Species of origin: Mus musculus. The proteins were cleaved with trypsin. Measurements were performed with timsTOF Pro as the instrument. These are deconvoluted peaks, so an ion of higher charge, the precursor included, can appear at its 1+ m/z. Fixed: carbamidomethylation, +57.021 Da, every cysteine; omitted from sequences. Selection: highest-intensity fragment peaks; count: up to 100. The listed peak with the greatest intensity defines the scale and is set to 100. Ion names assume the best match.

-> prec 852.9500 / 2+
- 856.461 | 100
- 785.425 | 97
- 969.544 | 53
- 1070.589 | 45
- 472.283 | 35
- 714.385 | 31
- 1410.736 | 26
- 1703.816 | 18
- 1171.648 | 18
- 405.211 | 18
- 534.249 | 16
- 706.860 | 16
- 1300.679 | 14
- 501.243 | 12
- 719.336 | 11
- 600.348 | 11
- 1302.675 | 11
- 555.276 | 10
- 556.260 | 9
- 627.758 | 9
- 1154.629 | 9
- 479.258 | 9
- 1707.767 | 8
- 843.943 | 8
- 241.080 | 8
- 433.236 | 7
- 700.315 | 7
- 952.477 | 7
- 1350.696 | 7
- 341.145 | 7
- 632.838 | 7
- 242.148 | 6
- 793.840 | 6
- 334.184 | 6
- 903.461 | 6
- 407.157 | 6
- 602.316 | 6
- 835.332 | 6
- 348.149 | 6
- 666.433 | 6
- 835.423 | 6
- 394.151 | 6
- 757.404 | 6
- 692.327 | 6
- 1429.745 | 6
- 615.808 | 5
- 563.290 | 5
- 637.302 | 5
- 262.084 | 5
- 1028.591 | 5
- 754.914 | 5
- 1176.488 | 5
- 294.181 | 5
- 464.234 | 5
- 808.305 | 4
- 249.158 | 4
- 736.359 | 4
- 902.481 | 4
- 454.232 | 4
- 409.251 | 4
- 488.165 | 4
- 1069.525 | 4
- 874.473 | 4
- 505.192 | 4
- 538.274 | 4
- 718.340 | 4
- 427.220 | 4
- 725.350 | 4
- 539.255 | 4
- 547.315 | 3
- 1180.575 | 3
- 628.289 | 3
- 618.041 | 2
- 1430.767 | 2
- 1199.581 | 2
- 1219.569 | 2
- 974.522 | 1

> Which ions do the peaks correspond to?
y8+ (856.461), y7+ (785.425), y9+ (969.544), y10+ (1070.589), y4+ (472.283), y6+ (714.385), y13-H2O+ (1410.736), y11+ (1171.648), b3+ (405.211), b4+ (534.249), y12+ (1300.679), y5+ (600.348), p-H2O++ (843.943), int. LQ (242.148), a2+ (249.158), b6+ (736.359), b6-H2O+ (718.340)

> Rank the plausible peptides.
YLQETTLAANQPLSR
Confidence: 99%

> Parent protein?
Lysosomal alpha-mannosidase (Man2b1, O09159), residues 951 to 965.

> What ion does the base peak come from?
You are looking at y8+ at m/z 856.461, which corresponds to the last 8 residues (AANQPLSR), charge 1+.